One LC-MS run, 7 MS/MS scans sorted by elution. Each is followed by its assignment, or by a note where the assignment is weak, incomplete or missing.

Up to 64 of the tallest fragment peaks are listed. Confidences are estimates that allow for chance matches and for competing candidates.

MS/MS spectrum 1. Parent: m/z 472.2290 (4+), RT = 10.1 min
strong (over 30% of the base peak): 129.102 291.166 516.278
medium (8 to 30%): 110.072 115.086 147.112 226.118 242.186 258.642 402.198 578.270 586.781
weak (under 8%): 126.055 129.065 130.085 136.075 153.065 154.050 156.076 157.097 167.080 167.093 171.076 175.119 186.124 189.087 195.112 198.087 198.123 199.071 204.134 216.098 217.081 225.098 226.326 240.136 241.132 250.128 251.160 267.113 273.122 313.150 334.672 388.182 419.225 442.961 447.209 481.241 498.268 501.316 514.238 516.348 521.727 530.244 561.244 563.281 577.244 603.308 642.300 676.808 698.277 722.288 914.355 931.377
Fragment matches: 110.072 -> imm H, 129.102 -> y1-H2O, 130.085 -> y1-NH3, 147.112 -> y1, 171.076 -> ST-H2O internal, 186.124 -> y2-H2O, 189.087 -> ST internal, 198.087 -> QS-H2O internal, 198.123 -> PQ-CO internal, 199.071 -> SE-H2O internal, 204.134 -> y2, 216.098 -> QS internal, 217.081 -> SE internal, 226.118 -> PQ internal, 242.186 -> b2, 250.128 -> y5-NH3^2, 258.642 -> y5^2, 273.122 -> QSG internal, 291.166 -> y3, 313.150 -> QSP internal, 402.198 -> y4-NH3, 419.225 -> y4, 498.268 -> y5-H2O, 514.238 -> b9^2, 516.278 -> y5, 578.270 -> b10^2, 603.308 -> y6, 642.300 -> b11^2, 676.808 -> b12-H2O^2
Ranking:
1. IKSESTN(deam)HEQQSPQSGK, highly likely

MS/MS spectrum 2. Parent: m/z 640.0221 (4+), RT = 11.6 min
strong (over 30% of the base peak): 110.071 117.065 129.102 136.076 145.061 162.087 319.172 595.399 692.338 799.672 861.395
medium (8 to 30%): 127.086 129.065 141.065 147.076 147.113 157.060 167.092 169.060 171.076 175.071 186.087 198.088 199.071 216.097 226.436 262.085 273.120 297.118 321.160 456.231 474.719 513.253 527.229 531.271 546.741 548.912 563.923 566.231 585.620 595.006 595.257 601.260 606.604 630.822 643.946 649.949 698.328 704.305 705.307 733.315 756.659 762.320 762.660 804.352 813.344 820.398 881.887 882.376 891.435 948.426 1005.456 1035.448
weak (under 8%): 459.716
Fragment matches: 110.071 -> imm H, 117.065 -> a2, 136.076 -> imm Y, 145.061 -> b2, 147.076 -> SS-CO internal, 157.060 -> SS-H2O internal, 175.071 -> SS internal, 186.087 -> GQ internal, 198.088 -> QS-H2O internal, 216.097 -> QS internal, 273.120 -> b3, 319.172 -> y3, 321.160 -> y5^2, 459.716 -> y8^2, 513.253 -> y4, 546.741 -> y10^2, 649.949 -> y19^3, 698.328 -> y6, 704.305 -> y20^3, 733.315 -> b15^2, 762.320 -> y22^3, 804.352 -> y16-H2O^2, 813.344 -> y16^2, 861.395 -> y7, 881.887 -> y17^2, 1005.456 -> y9
Ranking:
1. SGQSSYGQHSSGSSQSSGYGQH(cam)GSR, about even
2. SGQSSYGQH(cam)SSGSSQSSGYGQHGSR, less likely
Same sequence; the site is what is uncertain.

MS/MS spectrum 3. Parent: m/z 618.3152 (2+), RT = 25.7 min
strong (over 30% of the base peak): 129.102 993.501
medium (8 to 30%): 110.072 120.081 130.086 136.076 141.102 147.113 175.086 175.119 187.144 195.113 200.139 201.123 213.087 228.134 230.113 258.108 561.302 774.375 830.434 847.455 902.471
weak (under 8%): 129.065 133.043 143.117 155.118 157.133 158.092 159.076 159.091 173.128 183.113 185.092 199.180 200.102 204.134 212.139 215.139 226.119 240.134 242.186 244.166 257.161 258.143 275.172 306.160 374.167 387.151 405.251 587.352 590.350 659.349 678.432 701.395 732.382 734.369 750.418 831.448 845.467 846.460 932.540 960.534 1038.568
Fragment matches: 129.065 -> b1, 129.102 -> y1-H2O, 130.086 -> y1-NH3, 136.076 -> imm Y, 147.113 -> y1, 230.113 -> a2, 257.161 -> y2-H2O, 258.108 -> b2, 258.143 -> y2-NH3, 275.172 -> y2, 387.151 -> b3, 587.352 -> y5, 750.418 -> y6
Ranking:
1. (cam)-AEEVYAQLQK, more likely than not
2. AE(cam)EVYAQLQK, less likely
Same sequence; the site is what is uncertain.

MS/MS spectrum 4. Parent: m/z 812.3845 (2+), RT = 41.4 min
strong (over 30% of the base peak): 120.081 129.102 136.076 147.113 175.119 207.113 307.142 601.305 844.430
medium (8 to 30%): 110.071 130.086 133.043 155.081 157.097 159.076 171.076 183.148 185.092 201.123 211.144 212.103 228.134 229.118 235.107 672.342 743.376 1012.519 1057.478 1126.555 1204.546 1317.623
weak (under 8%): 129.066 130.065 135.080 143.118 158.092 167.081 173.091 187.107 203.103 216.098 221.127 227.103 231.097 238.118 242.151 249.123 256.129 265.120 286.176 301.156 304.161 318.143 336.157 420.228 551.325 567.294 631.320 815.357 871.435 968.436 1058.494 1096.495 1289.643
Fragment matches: 120.081 -> imm F, 129.102 -> y1-H2O, 130.086 -> y1-NH3, 133.043 -> imm C(cam), 147.113 -> y1, 201.123 -> a2, 229.118 -> b2, 307.142 -> y2, 420.228 -> y3, 567.294 -> y4, 815.357 -> b6, 1057.478 -> b8, 1204.546 -> b9, 1289.643 -> a10, 1317.623 -> b10
Ranking:
1. DIERED(cam)IEFIC(cam)K, less likely
2. DIERE(cam)DIEFIC(cam)K, less likely
3. DIE(cam)REDIEFIC(cam)K, less likely
Same sequence; the site is what is uncertain.

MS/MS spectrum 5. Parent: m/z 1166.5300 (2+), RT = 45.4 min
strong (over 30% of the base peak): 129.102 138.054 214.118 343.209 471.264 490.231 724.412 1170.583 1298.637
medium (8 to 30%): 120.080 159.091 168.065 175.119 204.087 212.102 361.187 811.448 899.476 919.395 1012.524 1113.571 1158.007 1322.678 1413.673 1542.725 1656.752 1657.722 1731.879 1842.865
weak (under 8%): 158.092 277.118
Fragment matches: 120.080 -> imm F, 129.102 -> a1, 158.092 -> y1-NH3, 159.091 -> imm W, 175.119 -> y1, 214.118 -> b2, 277.118 -> FE internal, 343.209 -> y3, 361.187 -> b3, 471.264 -> y4, 490.231 -> b4, 724.412 -> y7, 811.448 -> y8, 919.395 -> b7, 1012.524 -> y10, 1113.571 -> y11, 1158.007 -> precursor-NH3^2, 1170.583 -> y12, 1298.637 -> y14, 1413.673 -> y15, 1542.725 -> y16, 1656.752 -> y17, 1842.865 -> y18
Ranking:
1. (cam)-VGFEWNEDGAGTNSSPGVQPAR, more likely than not

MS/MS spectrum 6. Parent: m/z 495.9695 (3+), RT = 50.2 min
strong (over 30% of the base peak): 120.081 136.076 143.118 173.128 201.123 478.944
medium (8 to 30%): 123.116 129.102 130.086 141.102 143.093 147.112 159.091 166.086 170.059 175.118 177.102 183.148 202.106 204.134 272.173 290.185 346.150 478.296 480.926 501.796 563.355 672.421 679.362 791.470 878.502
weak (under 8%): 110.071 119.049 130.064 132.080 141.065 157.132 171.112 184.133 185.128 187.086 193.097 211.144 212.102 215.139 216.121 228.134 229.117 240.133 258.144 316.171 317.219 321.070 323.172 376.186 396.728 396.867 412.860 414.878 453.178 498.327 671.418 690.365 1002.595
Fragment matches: 110.071 -> imm H, 143.118 -> a2, 171.112 -> b2, 175.118 -> y1, 240.133 -> b3-H2O, 258.144 -> b3, 272.173 -> y2, 396.728 -> y7^2, 501.796 -> y9^2, 563.355 -> b6-H2O, 679.362 -> y6, 1002.595 -> y9
Ranking:
1. AVSILPLLGH(cam)GVPR, less likely

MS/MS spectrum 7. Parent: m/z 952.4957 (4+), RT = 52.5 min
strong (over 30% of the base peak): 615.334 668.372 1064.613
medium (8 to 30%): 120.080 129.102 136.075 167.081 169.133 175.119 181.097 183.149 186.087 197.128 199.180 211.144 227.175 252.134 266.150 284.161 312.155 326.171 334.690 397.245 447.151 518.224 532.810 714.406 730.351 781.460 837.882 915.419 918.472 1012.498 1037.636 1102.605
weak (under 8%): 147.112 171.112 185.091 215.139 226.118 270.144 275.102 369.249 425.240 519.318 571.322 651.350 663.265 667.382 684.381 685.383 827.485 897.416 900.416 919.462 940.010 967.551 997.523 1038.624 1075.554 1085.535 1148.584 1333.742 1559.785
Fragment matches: 175.119 -> y1, 186.087 -> b2, 252.134 -> APT-H2O internal, 266.150 -> PPA internal, 270.144 -> APT internal, 284.161 -> PSV internal, 312.155 -> PVD internal, 326.171 -> y6-NH3^2, 334.690 -> y6^2, 397.245 -> PSVI internal, 425.240 -> PVDL internal, 532.810 -> y10^2, 571.322 -> y5, 651.350 -> y6-NH3, 667.382 -> y13^2, 668.372 -> y6, 781.460 -> y7, 897.416 -> b9-H2O, 915.419 -> b9, 967.551 -> y9, 1064.613 -> y10, 1085.535 -> b21-NH3^2, 1333.742 -> y13
Ranking:
1. GQPVDLSAM(ox)PPAPEDLKPQQASQAPTAPSVIPPAVER with an M+1 precursor, highly likely

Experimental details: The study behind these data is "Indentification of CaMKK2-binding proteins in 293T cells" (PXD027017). The sample comes from Homo sapiens. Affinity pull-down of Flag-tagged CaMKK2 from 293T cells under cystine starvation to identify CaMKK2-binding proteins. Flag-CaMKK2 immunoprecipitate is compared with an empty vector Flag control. Sample conditions: strain: HEK293T; material: cells; genotype: Flag empty vector; treatment: pull-down control (Flag empty vector); extract: anti-Flag immunoprecipitate. The proteins were cleaved with trypsin. Fragment spectra were generated by HCD and measured on Q Exactive.